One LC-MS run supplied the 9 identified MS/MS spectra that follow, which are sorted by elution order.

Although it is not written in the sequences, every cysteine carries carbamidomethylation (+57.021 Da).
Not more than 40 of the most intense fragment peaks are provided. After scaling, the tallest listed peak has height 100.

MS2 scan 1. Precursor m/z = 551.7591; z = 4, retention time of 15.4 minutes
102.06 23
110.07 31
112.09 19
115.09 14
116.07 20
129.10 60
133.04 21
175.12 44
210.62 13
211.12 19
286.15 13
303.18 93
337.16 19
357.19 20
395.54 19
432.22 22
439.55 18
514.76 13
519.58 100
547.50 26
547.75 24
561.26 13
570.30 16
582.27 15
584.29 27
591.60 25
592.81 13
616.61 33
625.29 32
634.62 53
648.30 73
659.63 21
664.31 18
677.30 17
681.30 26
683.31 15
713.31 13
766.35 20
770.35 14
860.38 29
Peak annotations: 175.12 y1 +R, 303.18 y2 +Q, 432.22 y3 +E, 561.26 y4 +E, 648.30 y5 +S, 860.38 y7 +PD, 681.30 y11++, 766.35 y13++ +GL, 616.61 y15+++ +CR, 659.63 y16+++ +E, 357.19 b3 +ARE, 337.16 b5++ +CR, 514.76 b9++, 592.81 b10++ +R, 395.54 b10+++, 519.58 b13+++ +CPD, 591.60 b15+++ +SE, 634.62 b16+++ +E, 677.30 b17+++ +Q, 286.15 y2-NH3, 211.12 b2-NH3, 713.31 b6-NH3, 584.29 b10-NH3++, 664.31 b11-NH3++, 770.35 b13-NH3++, 547.50 prec-NH3++++, 102.06 immonium E, 112.09 immonium R-NH3, 133.04 immonium C(cam), 547.75 prec-NH3++++ 13C
Match: ARECRGLANRCPDSEEQR
Confidence in the match: 0.99
Precursor mass error: +4.6 ppm | Termini: one end was not made by the enzyme

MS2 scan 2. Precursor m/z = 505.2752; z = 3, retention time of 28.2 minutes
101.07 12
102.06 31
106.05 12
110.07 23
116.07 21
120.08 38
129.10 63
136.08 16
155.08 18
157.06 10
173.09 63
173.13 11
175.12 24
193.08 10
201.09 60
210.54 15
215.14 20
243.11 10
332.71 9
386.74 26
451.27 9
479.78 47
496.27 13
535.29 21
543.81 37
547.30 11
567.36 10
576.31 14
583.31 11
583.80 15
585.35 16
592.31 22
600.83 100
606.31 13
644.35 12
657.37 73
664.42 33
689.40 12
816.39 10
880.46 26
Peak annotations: 175.12 y1 +R, 386.74 y7++, 451.27 y8++ +E, 479.78 y9++ +G, 543.81 y10++ +Q, 600.83 y11++ +N, 657.37 y12++ +I, 201.09 b2 +AE, 585.35 y5-NH3, 535.29 y10-NH3++, 592.31 y11-NH3++, 173.09 a2, 215.14 int IT, 243.11 int NQ, 101.07 immonium Q, 102.06 immonium E
Match: AEINQGEGITGRLR
Confidence in the match: 0.99
Precursor mass error: +1.9 ppm | Termini: one end was not made by the enzyme

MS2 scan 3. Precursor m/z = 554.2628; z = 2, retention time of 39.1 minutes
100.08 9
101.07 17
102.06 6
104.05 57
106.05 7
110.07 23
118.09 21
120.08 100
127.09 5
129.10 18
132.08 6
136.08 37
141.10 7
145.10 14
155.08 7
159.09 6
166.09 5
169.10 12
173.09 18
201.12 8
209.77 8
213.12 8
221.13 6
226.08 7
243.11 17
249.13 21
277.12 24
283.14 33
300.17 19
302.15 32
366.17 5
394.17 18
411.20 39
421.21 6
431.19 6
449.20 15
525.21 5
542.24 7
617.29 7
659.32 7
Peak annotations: 118.09 y1 +V, 249.13 y2 +M, 659.32 y6, 173.09 b2 +AT, 449.20 b4 +FE, 617.29 b6 +PA, 100.08 y1-H2O, 155.08 b2-H2O, 302.15 b3-H2O, 431.19 b4-H2O, 145.10 a2, 421.21 a4, 141.10 int PA-CO, 169.10 int PA, 243.11 int NQ, 277.12 int FE, 283.14 int PAN, 411.20 int PANQ, 542.24 int PANQM, 101.07 immonium Q, 102.06 immonium E, 104.05 immonium M, 120.08 immonium F
Match: ATFEPANQMV
Confidence in the match: 0.99
Precursor mass error: +4.0 ppm | Termini: one end was not made by the enzyme

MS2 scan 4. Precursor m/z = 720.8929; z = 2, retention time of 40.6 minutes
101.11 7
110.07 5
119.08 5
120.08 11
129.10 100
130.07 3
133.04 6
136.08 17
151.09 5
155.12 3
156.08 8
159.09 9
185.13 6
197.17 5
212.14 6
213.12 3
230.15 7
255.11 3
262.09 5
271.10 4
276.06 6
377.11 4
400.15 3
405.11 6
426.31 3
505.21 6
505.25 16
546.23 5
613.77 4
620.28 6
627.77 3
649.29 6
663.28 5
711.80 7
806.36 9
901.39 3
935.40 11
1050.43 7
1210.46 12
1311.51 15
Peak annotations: 156.08 y1 +H, 271.10 y2 +D, 400.15 y3 +E, 901.39 y8, 426.31 b4, 101.11 a1, 110.07 immonium H
Match: KLIAISLDSVEDH selected as M+1
Confidence in the match: 0.90

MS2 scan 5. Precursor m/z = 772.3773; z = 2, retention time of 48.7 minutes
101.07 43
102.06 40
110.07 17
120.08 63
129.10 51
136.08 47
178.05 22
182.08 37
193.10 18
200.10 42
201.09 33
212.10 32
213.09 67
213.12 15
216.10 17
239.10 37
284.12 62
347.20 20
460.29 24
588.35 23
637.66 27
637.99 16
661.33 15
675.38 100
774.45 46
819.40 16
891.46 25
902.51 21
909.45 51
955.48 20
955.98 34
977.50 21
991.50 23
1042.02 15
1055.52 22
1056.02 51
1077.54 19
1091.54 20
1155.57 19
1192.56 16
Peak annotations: 182.08 y1 +Y, 239.10 y2 +G, 909.45 b8, 1192.56 b11 +PDA, 101.07 immonium Q, 120.08 immonium F, 136.08 immonium Y
Match: KQFGDYGLPDALGY
Confidence in the match: 0.90
Precursor mass error: +3.0 ppm | Termini: one end was not made by the enzyme

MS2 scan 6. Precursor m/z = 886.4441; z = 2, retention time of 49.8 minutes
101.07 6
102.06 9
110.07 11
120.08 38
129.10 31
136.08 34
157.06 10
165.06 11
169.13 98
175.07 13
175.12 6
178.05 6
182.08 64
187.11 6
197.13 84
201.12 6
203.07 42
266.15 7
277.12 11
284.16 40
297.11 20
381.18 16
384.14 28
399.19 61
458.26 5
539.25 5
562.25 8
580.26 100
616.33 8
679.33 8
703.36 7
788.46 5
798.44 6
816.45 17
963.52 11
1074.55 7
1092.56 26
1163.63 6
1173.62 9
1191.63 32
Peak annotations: 182.08 y1 +Y, 297.11 y2 +D, 384.14 y3 +S, 580.26 y5 +PV, 679.33 y6 +V, 458.26 b4, 616.33 b6 +SA, 703.36 b7 +S, 816.45 b8 +L, 963.52 b9 +F, 1092.56 b10 +E, 1191.63 b11 +V, 562.25 y5-H2O, 798.44 b8-H2O, 1074.55 b10-H2O, 1173.62 b11-H2O, 788.46 a8, 1163.63 a11, 169.13 int VP-CO, 175.07 int SD-CO, 187.11 int VS, 197.13 int VP, 201.12 int LS, 203.07 int SD, 266.15 int PVS-H2O, 277.12 int FE, 284.16 int PVS, 399.19 int PVSD, 102.06 immonium E, 120.08 immonium F, 136.08 immonium Y
Match: KLSESASLFEVPVSDY selected as M+1
Confidence in the match: 0.99

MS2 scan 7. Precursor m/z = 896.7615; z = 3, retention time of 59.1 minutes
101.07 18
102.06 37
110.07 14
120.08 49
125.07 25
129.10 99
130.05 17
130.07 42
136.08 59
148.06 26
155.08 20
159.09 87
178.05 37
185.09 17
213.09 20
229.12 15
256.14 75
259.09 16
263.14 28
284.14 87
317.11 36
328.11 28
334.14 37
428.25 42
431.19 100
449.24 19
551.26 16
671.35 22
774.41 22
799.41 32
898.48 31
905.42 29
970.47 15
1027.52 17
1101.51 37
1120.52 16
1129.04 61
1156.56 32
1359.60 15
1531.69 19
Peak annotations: 148.06 y1 +E, 334.14 y2 +W, 431.19 y3 +P, 905.42 y7, 1531.69 y12, 428.25 b4, 671.35 b6 +GW, 799.41 b7 +Q, 898.48 b8 +V, 1027.52 b9 +E, 1156.56 b10 +E, 1129.04 b19++, 130.05 y1-H2O, 1120.52 b19-NH3++, 185.09 int PD-CO, 213.09 int PD, 229.12 int VE, 256.14 int PW-CO, 259.09 int EE, 284.14 int PW, 328.11 int PDD, 101.07 immonium Q, 102.06 immonium E, 120.08 immonium F, 159.09 immonium W
Match: KIADGWQVEEPDDWLRFGNPWE selected as M+1
Confidence in the match: 0.90

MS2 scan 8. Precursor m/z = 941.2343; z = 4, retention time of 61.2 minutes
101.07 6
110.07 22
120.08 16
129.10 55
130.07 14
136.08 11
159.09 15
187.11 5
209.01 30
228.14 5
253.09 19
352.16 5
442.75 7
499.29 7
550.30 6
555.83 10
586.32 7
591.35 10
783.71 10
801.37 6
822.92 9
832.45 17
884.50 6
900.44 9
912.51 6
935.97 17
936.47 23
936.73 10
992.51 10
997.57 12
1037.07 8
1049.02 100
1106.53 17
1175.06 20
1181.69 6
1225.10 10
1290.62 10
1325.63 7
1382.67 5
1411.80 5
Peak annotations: 550.30 y4, 992.51 y8, 822.92 y14++, 935.97 y16++ +PE, 1049.02 y18++ +PE, 1106.53 y19++ +D, 1175.06 y20++ +H, 783.71 y20+++, 1325.63 y23++ +AMV, 586.32 b5, 442.75 b8++ +VQA, 997.57 b9 +L, 499.29 b9++, 555.83 b10++ +I, 1181.69 b11 +A, 591.35 b11++, 1411.80 b13 +MV, 832.45 b15++ +HD, 936.47 prec-NH3++++, 228.14 int QV, 253.09 int HD, 352.16 int VHD, 101.07 immonium Q, 110.07 immonium H, 120.08 immonium F, 936.73 prec-NH3++++ 13C
Match: KTEQVVQALIAMVHDPEPENPLRGDLAEEFLRD selected as M+2
Confidence in the match: 0.90

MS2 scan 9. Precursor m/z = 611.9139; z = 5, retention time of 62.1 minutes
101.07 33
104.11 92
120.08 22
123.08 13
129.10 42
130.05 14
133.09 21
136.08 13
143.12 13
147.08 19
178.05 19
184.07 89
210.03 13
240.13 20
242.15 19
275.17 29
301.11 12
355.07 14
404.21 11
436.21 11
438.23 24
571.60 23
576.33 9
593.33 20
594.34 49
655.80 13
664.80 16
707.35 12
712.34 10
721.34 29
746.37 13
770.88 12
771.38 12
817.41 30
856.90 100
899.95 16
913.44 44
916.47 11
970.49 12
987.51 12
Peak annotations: 147.08 y1 +Q, 275.17 y2 +K, 404.21 y3 +E, 746.37 y6 +NDL, 817.41 y7 +A, 916.47 y8 +V, 987.51 y9 +A, 771.38 y21+++, 664.80 b11++, 721.34 b12++ +I, 770.88 b13++ +V, 856.90 b15++ +DG, 571.60 b15+++, 913.44 b16++ +I, 130.05 y1-NH3, 970.49 y9-NH3, 240.13 b2-NH3, 120.08 b2-H2O++, 655.80 b11-H2O++, 712.34 b12-H2O++, 242.15 int LQ, 301.11 int AND, 101.07 immonium Q
Match: KQRQNSAHMCSIVDGILQAVANDLEKQ selected as M+2
Confidence in the match: 0.99

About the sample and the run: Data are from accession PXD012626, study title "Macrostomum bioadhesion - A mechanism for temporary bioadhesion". Organism of origin: Macrostomum lignano. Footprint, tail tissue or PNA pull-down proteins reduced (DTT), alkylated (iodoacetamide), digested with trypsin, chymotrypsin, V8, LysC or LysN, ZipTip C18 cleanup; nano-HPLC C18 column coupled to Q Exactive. Recorded for this sample: strain: DV1; material: tail tissue; extract: deglycosylated. Proteins were cut into peptides with Lys-N. Precursors were fragmented using HCD; instrument: Q Exactive.